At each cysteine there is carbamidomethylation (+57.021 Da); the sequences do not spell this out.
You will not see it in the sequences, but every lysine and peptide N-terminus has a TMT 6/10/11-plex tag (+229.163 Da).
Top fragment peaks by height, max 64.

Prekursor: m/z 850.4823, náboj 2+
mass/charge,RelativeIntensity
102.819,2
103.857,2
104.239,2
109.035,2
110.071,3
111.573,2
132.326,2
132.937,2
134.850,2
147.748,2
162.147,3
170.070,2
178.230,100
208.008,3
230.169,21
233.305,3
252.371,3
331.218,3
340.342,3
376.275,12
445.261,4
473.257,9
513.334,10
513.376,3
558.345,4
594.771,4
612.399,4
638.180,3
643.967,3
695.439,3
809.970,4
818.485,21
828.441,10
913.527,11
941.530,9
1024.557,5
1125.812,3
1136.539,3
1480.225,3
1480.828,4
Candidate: ENLGQGIM(ox)VHK - 99%
Mods: oxidation on M8 | Species: Rattus norvegicus
Peak labels: 110.07: imm. H, 230.17: intact tag, 331.22: a1, 376.28: y1, 445.26: a2, 473.26: b2, 513.33: y2, 558.35: a3, 612.40: y3, 695.44: y4-CH4SO, 818.49: precursor-CH4SO²⁺, 828.44: b6, 913.53: a7, 941.53: b7, 1024.56: b8-CH4SO

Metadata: The sample was sourced from Rattus norvegicus. Cleavage enzyme: trypsin. Instrument: Q Exactive, HCD.